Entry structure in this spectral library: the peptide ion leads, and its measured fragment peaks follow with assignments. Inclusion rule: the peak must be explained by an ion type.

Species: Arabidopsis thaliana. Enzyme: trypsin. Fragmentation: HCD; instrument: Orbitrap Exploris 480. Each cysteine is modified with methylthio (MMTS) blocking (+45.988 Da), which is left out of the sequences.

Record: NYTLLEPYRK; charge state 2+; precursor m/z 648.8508
129.103	53	y1-H2O
136.076	367	imm Y
147.113	33	y1
187.145	115	internal-TL-CO
215.140	96	internal-TL
250.119	923	a2
261.088	95	b2-NH3
265.119	36	internal-YT
278.114	496	b2
361.151	419	b3-H2O
362.132	52	b3-NH3
379.162	212	b3
474.235	138	b4-H2O
492.246	47	b4
510.299	62	y8(2+)
546.309	77	y4-NH3
563.331	733	y4
640.344	40	prec-NH3(2+)
674.364	54	y5-H2O
692.374	567	y5
805.458	816	y6
918.543	658	y7
1001.577	45	y8-H2O
1002.568	37	y8-NH3
1019.590	999	y8
Confidence: very high

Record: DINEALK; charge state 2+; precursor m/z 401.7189
129.103	57	y1-H2O
130.087	57	y1-NH3
147.113	110	y1
201.124	999	a2
216.098	15	internal-NE-CO
226.083	12	internal-NE-H2O
229.119	48	b2
242.187	15	y2-H2O
244.094	162	internal-NE
260.198	95	y2
297.121	10	internal-NEA-H2O
315.131	213	internal-NEA
331.235	87	y3
428.215	31	internal-INEA
442.267	21	y4-H2O
460.278	52	y4
557.295	74	y5-NH3
574.321	424	y5
Confidence: very high

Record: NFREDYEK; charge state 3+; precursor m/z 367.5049
120.081	292	imm F
129.103	530	y1-H2O
130.087	393	y1-NH3
136.076	999	imm Y
147.113	511	y1
258.145	603	y2-H2O
276.156	223	y2
293.114	81	internal-YE
411.195	181	y6-H2O(2+)
420.200	150	y6(2+)
439.220	236	y3
493.734	162	y7(2+)
548.248	161	internal-FRED
554.247	85	y4
665.283	93	y5-H2O
Confidence: very high

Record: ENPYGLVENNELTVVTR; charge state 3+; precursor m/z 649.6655
136.076	245	imm Y
175.120	483	y1
226.082	415	b2-H2O
244.093	242	b2
375.236	420	y3
474.304	294	y4
575.351	999	y5
659.342	294	internal-PYGLVE
688.437	974	y6
817.479	280	y7
1045.573	268	y9
Confidence: very high

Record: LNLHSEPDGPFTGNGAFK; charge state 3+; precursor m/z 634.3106
120.081	149	imm F
129.103	153	y1-H2O
147.113	143	y1
213.088	88	internal-PD
217.135	205	internal-PF-CO
228.135	131	b2
245.130	90	internal-PF
251.152	61	internal-LH
294.183	154	y2
422.242	69	y4
450.284	118	a4
460.735	68	y9-H2O(2+)
469.741	136	y9(2+)
473.227	107	b9-H2O(2+)
478.280	151	b4
536.283	70	y5
565.310	65	b5
576.277	74	y6-NH3
593.307	406	y6
676.342	146	b6-H2O
694.354	999	b6
823.417	64	y8-H2O
824.407	96	y8-NH3
841.420	325	y8
906.439	65	b8
938.473	86	y9
945.448	145	b9-H2O
963.461	339	b9
Confidence: very high

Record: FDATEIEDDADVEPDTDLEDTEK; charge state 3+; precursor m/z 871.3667
120.081	172	imm F
129.102	94	y1-H2O
130.086	63	y1-NH3
147.113	88	y1
185.092	109	internal-PD-CO
213.087	193	internal-PD
229.119	58	internal-VE
263.103	129	b2
377.205	76	y3
417.127	73	internal-DDAD
417.178	113	b4-H2O
429.162	94	internal-PDTD
492.230	173	y4
546.218	91	b5-H2O
564.232	197	b5
572.754	137	y10-H2O(2+)
581.760	504	y10(2+)
621.271	201	y5
659.307	69	b6-H2O
671.287	75	internal-PDTDLE
677.315	142	b6
734.359	166	y6
849.384	94	y7
950.434	308	y8
1065.460	204	y9
1162.513	999	y10
1204.467	65	b11-H2O
1222.481	179	b11
1273.554	94	y11-H2O
1291.555	159	y11
Confidence: very high